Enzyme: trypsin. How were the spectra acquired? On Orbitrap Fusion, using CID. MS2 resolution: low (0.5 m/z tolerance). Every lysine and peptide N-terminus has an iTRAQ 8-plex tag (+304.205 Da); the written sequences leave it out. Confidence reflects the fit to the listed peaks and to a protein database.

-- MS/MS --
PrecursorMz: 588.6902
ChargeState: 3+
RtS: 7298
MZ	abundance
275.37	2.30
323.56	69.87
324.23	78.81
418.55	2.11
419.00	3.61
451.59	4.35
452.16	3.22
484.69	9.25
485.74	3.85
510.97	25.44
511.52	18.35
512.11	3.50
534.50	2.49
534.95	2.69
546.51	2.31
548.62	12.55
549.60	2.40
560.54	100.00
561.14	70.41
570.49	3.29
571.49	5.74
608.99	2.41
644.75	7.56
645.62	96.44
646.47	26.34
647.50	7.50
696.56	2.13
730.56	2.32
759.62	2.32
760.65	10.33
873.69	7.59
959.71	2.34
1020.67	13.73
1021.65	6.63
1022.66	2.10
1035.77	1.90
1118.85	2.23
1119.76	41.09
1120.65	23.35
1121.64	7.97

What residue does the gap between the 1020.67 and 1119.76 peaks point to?
The gap amounts to 99.09; the matching residue is valine (V) at residue mass 99.07.

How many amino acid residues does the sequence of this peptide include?
10 residues.

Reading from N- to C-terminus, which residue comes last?
Lysine [K].

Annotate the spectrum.
y1	451.59
y2	548.62
y3	645.62
y3++	323.56
y7++	534.95
b1	418.55
b3	696.56
b6	1020.67
b6++	510.97
b7	1119.76
b7++	560.54
b8++	608.99
y2 isotope	549.60
y3 isotope	646.47
b6 isotope	1021.65
b7 isotope	1120.65

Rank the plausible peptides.
- LFMPNLVPPK (99%)

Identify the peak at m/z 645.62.
The peak at m/z 645.62 is assigned to y3, which represents the last 3 residues (PPK), charge 1+.

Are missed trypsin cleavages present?
Missed cleavages: none.

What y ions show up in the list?
y1, y2, y3 and y7.

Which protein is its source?
Troponin T, cardiac muscle (Tnnt2, P50753), residues 81 to 90.